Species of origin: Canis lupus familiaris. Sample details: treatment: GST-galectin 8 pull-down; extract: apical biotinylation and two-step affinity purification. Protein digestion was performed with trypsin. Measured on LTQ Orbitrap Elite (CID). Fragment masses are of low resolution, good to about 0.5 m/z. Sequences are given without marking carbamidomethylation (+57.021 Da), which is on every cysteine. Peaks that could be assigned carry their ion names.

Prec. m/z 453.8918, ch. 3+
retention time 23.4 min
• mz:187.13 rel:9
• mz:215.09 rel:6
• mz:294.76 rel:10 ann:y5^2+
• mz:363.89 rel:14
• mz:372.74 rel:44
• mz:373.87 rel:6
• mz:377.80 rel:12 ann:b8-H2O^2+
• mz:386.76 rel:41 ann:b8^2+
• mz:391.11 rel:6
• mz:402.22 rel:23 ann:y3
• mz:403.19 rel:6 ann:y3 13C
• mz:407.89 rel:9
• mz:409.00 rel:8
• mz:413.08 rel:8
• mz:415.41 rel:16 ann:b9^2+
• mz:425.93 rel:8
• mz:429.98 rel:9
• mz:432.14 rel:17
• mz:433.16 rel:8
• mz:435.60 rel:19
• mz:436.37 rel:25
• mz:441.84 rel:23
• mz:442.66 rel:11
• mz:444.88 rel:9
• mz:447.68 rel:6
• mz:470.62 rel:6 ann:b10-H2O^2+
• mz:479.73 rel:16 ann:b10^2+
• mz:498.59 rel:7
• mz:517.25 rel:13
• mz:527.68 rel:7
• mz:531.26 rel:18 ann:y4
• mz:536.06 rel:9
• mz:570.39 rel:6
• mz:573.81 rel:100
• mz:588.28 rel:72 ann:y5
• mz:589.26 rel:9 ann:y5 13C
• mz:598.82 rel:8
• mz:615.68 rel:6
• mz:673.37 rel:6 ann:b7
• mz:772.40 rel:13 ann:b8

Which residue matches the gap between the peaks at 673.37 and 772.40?
Gap: 99.03 | Match: valine (V) | Residue mass: 99.07

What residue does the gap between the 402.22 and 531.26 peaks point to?
The distance between the peaks is 129.04, which fits the residue mass of glutamate (E), 129.04.

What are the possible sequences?
GGSRGEEVGELNR
Certainty: confident

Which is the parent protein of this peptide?
2',3'-cyclic-nucleotide 3'-phosphodiesterase (CNP, A0A8I3NGU6), residues 356 to 368.

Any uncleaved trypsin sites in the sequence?
Yes, 1: after R4.

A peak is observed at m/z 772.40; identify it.
You are looking at b8 at m/z 772.40, which corresponds to the first 8 residues (GGSRGEEV), charge 1+.

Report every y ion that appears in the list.
y3, y4 and y5.